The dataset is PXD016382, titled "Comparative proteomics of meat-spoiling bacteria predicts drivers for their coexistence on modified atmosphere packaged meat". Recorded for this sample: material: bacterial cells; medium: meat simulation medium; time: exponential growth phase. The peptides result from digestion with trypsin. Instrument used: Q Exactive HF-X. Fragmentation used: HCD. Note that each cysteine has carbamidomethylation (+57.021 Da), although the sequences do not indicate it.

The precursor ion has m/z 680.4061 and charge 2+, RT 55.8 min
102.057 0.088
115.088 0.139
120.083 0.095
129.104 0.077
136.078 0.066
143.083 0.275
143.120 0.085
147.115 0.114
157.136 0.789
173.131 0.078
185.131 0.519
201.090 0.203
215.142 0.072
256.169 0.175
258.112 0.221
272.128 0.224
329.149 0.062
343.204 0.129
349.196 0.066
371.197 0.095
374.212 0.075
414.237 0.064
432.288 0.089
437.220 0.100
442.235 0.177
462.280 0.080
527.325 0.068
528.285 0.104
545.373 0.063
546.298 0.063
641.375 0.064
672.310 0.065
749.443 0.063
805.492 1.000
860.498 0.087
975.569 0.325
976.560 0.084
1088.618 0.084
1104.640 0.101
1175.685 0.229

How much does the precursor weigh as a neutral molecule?
1358.798 Da, calculated as (m/z − 1.00728) × 2.

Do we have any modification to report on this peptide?
Modifications to report: none.

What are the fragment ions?
y1	147.115
y4	432.288
y5	545.373
y7	805.492
y10	1104.640
y11	1175.685
b2	185.131
b3	256.169
b5	442.235
y1-H2O	129.104
a2	157.136
a5	414.237
internal AE	201.090
internal TI	215.142
internal AEG	258.112
internal IAEG	371.197
internal IPY	374.212
internal PYLAT	546.298
imm E	102.057
imm Y	136.078

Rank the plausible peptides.
AIAEGIPYLATIK (0.99)